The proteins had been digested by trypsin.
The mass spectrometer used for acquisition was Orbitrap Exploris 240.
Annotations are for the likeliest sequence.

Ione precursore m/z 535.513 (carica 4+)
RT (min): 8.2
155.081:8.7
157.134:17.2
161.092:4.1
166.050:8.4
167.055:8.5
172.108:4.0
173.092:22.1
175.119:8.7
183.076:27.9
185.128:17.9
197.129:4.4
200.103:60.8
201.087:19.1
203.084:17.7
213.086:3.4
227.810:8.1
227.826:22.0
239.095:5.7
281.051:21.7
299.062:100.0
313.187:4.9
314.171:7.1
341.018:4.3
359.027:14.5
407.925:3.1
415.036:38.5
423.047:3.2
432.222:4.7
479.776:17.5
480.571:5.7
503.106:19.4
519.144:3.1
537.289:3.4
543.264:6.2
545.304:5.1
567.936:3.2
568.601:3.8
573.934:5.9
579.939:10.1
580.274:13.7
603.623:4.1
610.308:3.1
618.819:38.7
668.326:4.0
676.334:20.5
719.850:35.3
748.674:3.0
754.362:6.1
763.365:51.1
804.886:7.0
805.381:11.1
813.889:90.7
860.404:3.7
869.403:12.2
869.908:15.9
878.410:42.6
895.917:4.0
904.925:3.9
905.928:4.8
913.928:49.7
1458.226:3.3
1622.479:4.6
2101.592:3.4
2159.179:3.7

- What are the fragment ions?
  - int IA-CO, 157.134
- a2, 172.108
- int AE-CO, 173.092
- y1, 175.119
- b2-NH3, 183.076
- int IA, 185.128
- b2, 200.103
- int AE, 201.087
- b3, 313.187
- int IAE, 314.171
- y3, 432.222
- y7²⁺, 479.776
- y8²⁺, 537.289
- y4, 545.304
- y9-NH3²⁺, 610.308
- y9²⁺, 618.819
- y10²⁺, 676.334
- y11²⁺, 719.850
- y12-H2O²⁺, 754.362
- y12²⁺, 763.365
- y13-H2O²⁺, 804.886
- y13-NH3²⁺, 805.381
- y13²⁺, 813.889
- y14-H2O²⁺, 869.403
- y14-H2O²⁺ iso1, 869.908
- y14²⁺, 878.410
- y15-H2O²⁺, 904.925
- y15²⁺, 913.928

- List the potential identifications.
  #1 AQIAETSSDYDREKLQER (confident, 99%)

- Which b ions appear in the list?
  b2 and b3.